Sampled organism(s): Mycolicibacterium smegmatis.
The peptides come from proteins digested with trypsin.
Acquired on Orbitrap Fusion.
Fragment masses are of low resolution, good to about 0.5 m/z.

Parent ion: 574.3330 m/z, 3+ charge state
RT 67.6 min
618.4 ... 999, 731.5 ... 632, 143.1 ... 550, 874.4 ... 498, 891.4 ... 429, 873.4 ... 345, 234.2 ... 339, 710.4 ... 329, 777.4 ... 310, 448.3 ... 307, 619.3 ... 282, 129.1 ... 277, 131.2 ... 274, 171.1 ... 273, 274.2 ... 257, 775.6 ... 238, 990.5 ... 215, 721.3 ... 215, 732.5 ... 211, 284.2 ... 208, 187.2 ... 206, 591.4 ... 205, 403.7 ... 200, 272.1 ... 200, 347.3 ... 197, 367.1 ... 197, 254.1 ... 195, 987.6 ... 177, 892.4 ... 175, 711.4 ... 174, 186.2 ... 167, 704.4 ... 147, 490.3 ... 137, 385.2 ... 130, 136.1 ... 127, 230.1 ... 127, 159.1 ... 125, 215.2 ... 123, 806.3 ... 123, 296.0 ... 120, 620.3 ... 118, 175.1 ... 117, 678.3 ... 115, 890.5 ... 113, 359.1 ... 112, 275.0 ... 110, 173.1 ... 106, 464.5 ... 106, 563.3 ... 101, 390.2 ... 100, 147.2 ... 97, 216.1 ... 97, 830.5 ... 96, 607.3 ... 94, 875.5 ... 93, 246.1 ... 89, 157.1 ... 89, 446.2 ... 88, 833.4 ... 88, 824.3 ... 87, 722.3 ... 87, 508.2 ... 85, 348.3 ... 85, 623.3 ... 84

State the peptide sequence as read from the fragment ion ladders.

The precursor at m/z 574.3330, charge 3+, has a neutral mass of 1719.977 Da.

The y-ion series, read from the C-terminus, with a start of 19.018 (water plus a proton):
y1 147.2: +128.2 = K/Q
y2 234.2: +87.0 = S
y3 347.3: +113.1 = L/I
y4 448.3: +101.0 = T
y6 618.4: +170.1 = a gap, perhaps A + V, or G + L/I
y7 731.5: +113.1 = L/I
y8 830.5: +99.0 = V
Intact peptide (MH+) less the final y ion: 890.5 = residues left unassigned

b ladder as read from the N-terminus, with a proton (1.007) as the base:
b2 171.1: +170.1 = a gap, perhaps A + V, or G + L/I
b3 272.1: +101.0 = T
b5 563.3: +291.2 = a gap, perhaps C(+57.02) + M, or K/Q + Y
b6 678.3: +115.0 = D
b7 777.4: +99.1 = V
b8 891.4: +114.0 = N
b9 990.5: +99.1 = V

These singly charged ions give only part of the sequence: [170.1 Da]T[291.2 Da]DVNVL[170.1 Da]TLS(K/Q). Read L as L or I.

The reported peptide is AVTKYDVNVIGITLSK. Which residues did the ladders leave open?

- AV: calculated 170.106, observed 170.1
- KY: calculated 291.158, observed 291.2
- GI: calculated 170.106, observed 170.1
The whole peptide comes to 1719.977 Da, against 1719.977 measured.

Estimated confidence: almost certain, 99%
Peak labels: 618.4 = y6+, 731.5 = y7+, 143.1 = a2+, 891.4 = b8+, 873.4 = b8-H2O+, 234.2 = y2+, 777.4 = b7+, 448.3 = y4+, 619.3 = y6+ isotope, 129.1 = y1-H2O+, 171.1 = b2+, 990.5 = b9+, 732.5 = y7+ isotope, 272.1 = b3+, 347.3 = y3+, 254.1 = b3-H2O+, 892.4 = b8+ isotope, 136.1 = immonium Y, 678.3 = b6+, 563.3 = b5+, 147.2 = y1+, 830.5 = y8+, 446.2 = b8++